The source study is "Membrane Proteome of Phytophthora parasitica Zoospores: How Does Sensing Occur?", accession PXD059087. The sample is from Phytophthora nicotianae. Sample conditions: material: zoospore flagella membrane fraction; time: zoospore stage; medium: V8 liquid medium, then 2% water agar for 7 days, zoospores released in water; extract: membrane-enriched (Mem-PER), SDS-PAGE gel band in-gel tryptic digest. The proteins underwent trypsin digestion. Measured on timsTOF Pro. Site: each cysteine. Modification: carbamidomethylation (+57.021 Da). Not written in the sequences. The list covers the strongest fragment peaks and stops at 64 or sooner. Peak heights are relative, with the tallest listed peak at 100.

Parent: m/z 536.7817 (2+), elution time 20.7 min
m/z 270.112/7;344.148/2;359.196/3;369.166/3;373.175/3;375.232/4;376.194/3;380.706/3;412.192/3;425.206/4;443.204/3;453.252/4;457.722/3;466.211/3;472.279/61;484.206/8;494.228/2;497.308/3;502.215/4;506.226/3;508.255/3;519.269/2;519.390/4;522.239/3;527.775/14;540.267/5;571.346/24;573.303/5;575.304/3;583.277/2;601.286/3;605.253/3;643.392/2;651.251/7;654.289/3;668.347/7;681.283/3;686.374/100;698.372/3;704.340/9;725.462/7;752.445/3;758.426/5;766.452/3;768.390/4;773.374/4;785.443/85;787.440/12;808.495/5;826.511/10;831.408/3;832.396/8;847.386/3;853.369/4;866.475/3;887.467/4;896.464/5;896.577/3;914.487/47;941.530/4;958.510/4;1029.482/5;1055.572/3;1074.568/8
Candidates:
#1 GTEVDVPDIK, probability 99%
Chemical formula: C46H77N11O18
Calculated monoisotopic mass: 1071.5448 Da
Mass error: +3.8 ppm
Backbone bonds with an ion: 5 of 9
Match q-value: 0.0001
Residues the ladder does not order: G1-T2, P7-K10
Assignments:
m/z 270.112/7 b3-H2O;344.148/2 EVD internal;359.196/3 n/a;369.166/3 n/a;373.175/3 n/a;375.232/4 n/a;376.194/3 n/a;380.706/3 n/a;412.192/3 n/a;425.206/4 n/a;443.204/3 n/a;453.252/4 n/a;457.722/3 n/a;466.211/3 n/a;472.279/61 y4;484.206/8 b5-H2O;494.228/2 n/a;497.308/3 n/a;502.215/4 b5;506.226/3 n/a;508.255/3 n/a;519.269/2 n/a;519.390/4 n/a;522.239/3 n/a;527.775/14 prec-H2O²⁺;540.267/5 n/a;571.346/24 y5;573.303/5 n/a;575.304/3 n/a;583.277/2 b6-H2O;601.286/3 b6;605.253/3 n/a;643.392/2 n/a;651.251/7 n/a;654.289/3 n/a;668.347/7 n/a;681.283/3 n/a;686.374/100 y6;698.372/3 n/a;704.340/9 n/a;725.462/7 n/a;752.445/3 n/a;758.426/5 n/a;766.452/3 n/a;768.390/4 n/a;773.374/4 n/a;785.443/85 y7;787.440/12 n/a;808.495/5 n/a;826.511/10 n/a;831.408/3 n/a;832.396/8 n/a;847.386/3 n/a;853.369/4 n/a;866.475/3 n/a;887.467/4 n/a;896.464/5 n/a;896.577/3 n/a;914.487/47 y8;941.530/4 n/a;958.510/4 n/a;1029.482/5 n/a;1055.572/3 n/a;1074.568/8 n/a